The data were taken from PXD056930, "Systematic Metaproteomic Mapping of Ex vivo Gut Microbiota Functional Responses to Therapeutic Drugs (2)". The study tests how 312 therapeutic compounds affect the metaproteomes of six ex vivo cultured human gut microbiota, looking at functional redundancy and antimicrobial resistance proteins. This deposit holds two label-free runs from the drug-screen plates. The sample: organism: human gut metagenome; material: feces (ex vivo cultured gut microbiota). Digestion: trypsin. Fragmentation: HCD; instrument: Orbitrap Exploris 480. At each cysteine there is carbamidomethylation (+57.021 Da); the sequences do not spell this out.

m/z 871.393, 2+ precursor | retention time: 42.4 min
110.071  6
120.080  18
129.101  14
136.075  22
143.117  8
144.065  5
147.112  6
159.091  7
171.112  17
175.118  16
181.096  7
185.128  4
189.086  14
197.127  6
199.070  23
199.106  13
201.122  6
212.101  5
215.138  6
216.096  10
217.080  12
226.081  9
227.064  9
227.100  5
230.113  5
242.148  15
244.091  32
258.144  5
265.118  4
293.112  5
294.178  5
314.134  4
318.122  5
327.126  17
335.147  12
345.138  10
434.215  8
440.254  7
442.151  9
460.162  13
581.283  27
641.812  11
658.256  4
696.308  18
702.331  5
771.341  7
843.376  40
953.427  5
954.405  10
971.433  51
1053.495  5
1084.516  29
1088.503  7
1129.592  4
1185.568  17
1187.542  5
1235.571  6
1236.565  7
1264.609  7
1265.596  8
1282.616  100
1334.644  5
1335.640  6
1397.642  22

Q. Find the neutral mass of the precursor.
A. (m/z − 1.00728) × 2 = 1740.771 Da.

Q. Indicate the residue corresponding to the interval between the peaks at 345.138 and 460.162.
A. Difference 115.024, in line with aspartate (D) (residue mass 115.027).

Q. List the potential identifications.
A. DTQDPTLQFDFVCR (high, 99%)

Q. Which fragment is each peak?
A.
175.118 → y1
335.147 → y2
434.215 → y3
581.283 → y4
696.308 → y5
843.376 → y6
971.433 → y7
1084.516 → y8
1185.568 → y9
1282.616 → y10
641.812 → y10^2
1397.642 → y11
217.080 → b2
345.138 → b3
460.162 → b4
771.341 → b7
318.122 → y2-17
953.427 → y7-18
954.405 → y7-17
1264.609 → y10-18
1265.596 → y10-17
199.070 → b2-18
327.126 → b3-18
442.151 → b4-18
189.086 → a2
171.112 → int PT-28
181.096 → int PT-18
197.127 → int TL-18
199.106 → int PT
212.101 → int TQ-18
215.138 → int TL
216.096 → int QD-28
230.113 → int TQ
242.148 → int LQ
244.091 → int QD
314.134 → int DPT
120.080 → imm(F)

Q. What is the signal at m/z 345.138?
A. That's b3 at m/z 345.138, in other words the first 3 residues (DTQ), charge 1+.

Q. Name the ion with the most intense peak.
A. At m/z 1282.616: y10, corresponding to the last 10 residues (PTLQFDFVCR), charge 1+.

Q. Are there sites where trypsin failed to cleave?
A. No, none.